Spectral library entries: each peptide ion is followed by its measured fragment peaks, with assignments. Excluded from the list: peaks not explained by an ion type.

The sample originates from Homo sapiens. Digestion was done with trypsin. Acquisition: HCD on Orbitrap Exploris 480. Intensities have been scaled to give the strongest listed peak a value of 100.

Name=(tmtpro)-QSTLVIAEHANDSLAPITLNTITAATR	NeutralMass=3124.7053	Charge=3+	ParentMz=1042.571
mass       intensity  ion
110.0714   100        immonium H
175.1193   36         y1
215.1391   9          int TL
305.2148   35         whole tag
338.1456   10         int AEH
418.2410   10         y4
433.2733   14         b1
603.3411   10         b3-H2O
621.3537   13         b3
642.3692   19         b9++
706.4415   10         a4
734.4379   40         b4
792.4241   29         b12++
826.9316   25         b13-H2O++
833.5034   62         b5
835.9349   12         b13++
946.5869   19         b6
1017.6229  18         b7
1146.6705  38         b8
1271.7322  78         y12
1342.7700  38         y13
1771.9468  17         y17
2476.3403  11         b21-H2O
Assignment confidence: almost certain